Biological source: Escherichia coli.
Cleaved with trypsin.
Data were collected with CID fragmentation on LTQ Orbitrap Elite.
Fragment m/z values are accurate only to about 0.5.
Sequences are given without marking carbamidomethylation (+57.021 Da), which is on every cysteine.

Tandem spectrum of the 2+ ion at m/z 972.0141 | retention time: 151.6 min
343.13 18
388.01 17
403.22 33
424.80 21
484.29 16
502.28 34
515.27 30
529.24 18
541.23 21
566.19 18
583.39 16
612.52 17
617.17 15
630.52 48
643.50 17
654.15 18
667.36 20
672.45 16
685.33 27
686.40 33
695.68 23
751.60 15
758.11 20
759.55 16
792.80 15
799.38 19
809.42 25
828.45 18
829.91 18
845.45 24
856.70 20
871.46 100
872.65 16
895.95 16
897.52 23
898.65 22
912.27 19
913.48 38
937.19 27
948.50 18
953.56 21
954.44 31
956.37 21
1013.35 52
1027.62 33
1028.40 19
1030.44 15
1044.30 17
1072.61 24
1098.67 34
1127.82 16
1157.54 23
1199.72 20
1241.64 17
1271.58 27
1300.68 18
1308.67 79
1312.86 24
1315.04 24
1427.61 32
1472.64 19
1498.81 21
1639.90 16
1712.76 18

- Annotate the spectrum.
  403.22	y3
484.29	y4-H2O
502.28	y4
617.17	b6-H2O
630.52	y5
845.45	b8
871.46	y7
872.65	y7 isotope
953.56	y8-NH3
956.37	b9-NH3
1072.61	b10
1098.67	y9
1308.67	y11
1639.90	y14

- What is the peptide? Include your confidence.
  TTTTDDPLQVLQQVLDR
Confidence in the match: high, 99%
Could also be: none found